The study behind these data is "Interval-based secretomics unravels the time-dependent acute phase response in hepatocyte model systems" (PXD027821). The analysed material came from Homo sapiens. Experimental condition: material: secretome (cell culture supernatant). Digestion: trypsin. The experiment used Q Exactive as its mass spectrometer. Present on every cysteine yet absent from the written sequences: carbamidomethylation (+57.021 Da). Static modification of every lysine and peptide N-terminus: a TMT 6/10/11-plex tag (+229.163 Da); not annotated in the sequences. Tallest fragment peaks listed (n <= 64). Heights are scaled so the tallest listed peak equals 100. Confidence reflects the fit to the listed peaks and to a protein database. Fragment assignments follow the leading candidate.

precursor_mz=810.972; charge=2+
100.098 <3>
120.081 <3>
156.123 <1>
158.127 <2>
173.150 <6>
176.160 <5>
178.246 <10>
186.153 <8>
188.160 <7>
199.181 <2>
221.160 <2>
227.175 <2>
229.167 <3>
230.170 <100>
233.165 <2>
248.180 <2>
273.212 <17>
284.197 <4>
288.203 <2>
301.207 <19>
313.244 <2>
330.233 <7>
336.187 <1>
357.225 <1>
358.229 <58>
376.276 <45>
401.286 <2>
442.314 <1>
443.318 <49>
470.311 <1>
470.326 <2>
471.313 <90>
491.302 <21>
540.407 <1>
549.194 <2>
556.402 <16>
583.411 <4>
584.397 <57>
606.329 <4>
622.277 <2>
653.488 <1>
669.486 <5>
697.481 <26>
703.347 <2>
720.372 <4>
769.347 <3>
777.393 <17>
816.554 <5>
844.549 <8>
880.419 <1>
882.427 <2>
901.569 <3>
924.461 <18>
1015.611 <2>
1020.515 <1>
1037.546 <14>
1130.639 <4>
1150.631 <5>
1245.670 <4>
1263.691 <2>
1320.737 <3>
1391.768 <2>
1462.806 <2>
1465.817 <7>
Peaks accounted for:
* 230.170 = tag ion
* 471.313 = b3
* 358.229 = b2
* 584.397 = b4
* 443.318 = a3
* 376.276 = y1
* 697.481 = b5
* 491.302 = y2
* 301.207 = b1
* 924.461 = y6
* 777.393 = y5
* 273.212 = a1
* 556.402 = a4
* 1037.546 = y7
* 844.549 = b6
* 330.233 = a2
* 1150.631 = y8
* 669.486 = a5
* 816.554 = a6
* 720.372 = y4
* 606.329 = y3
* 1245.670 = b10
* 284.197 = int(GLI)
* 1130.639 = b9
* 1320.737 = y10
* 120.081 = Imm-F
* 901.569 = b7
* 1015.611 = b8
* 703.347 = y4-NH3
* 227.175 = int(LI)
* 199.181 = int(LI-CO)
* 1020.515 = y7-NH3
Plausible peptides:
  AGLILFGNDDK | 99%
Modified residues: only the fixed ones; Chemical formula: C68[13C]8H123N15[15N]2O21; Share of listed intensity explained: 87%; Bonds covered: 10 of 10; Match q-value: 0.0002; From protein: Cytosolic 10-formyltetrahydrofolate dehydrogenase (ALDH1L1, O75891); Protein positions: 275-285; Taxon: Homo sapiens